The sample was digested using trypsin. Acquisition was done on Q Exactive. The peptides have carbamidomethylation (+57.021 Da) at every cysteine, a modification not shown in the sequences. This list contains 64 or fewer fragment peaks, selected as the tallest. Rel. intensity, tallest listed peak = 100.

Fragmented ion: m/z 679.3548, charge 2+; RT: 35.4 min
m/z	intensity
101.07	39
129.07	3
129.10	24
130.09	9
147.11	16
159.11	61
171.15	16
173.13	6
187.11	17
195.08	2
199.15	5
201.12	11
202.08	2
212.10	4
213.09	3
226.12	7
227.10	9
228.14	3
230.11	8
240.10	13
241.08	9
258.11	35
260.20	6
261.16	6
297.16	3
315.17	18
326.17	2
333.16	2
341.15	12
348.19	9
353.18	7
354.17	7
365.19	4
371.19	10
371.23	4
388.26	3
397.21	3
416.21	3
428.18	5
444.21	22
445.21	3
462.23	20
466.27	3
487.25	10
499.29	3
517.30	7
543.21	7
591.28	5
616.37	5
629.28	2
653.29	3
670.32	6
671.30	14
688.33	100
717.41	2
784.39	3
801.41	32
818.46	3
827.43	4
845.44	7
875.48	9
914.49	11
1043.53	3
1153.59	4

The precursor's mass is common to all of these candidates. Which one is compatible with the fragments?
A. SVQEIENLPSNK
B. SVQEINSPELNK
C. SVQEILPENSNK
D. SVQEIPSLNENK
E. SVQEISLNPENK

Candidate C.

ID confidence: confident
Ions assigned:
y1-H2O	129.10
y1-NH3	130.09
y1	147.11
a2	159.11
b2	187.11
int. NS	202.08
int. PE	227.10
int. VQ	228.14
int. QE-CO	230.11
int. QE-H2O	240.10
int. QE	258.11
y2	261.16
b3-H2O	297.16
b3	315.17
int. PEN	341.15
y3	348.19
int. QEI-H2O	353.18
int. QEI	371.19
a4	416.21
int. PENS	428.18
b4	444.21
y4-NH3	445.21
y4	462.23
y5	591.28
y6-H2O	670.32
y6-NH3	671.30
y6	688.33
y7-NH3	784.39
y7	801.41
y8	914.49
y9	1043.53
y10-H2O	1153.59